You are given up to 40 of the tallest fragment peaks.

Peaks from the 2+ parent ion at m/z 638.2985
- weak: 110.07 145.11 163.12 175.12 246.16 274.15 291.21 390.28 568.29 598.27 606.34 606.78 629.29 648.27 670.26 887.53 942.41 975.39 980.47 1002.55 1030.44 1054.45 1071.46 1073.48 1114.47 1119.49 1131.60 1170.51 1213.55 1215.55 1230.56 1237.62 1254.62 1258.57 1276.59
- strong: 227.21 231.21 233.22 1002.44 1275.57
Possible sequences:
1) [+144.1021]-EMQDVFNAR and a sodium ion in place of a proton (+21.982 Da), position not fixed by the fragments | 90%
Interpreted peaks:
mz,ion
175.12,y1
246.16,y2
606.34,y5
1002.44,y8
274.15,b1
670.26,b4
1030.44,b7
629.29,precursor-H2O(2+)
145.11,whole tag

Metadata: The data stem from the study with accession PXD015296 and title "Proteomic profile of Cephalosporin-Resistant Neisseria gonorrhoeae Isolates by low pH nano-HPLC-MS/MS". The specimen is from Neisseria gonorrhoeae. The sample: material: cells; medium: GC agar; time: 20 h growth; extract: whole-cell lysate, tryptic peptides; itraq channels: reference strain ATCC 49226 (114) and three cephalosporin-resistant clinical isolates (115, 116, 117). Proteolysis was carried out with trypsin. Note that the instrument was Q Exactive.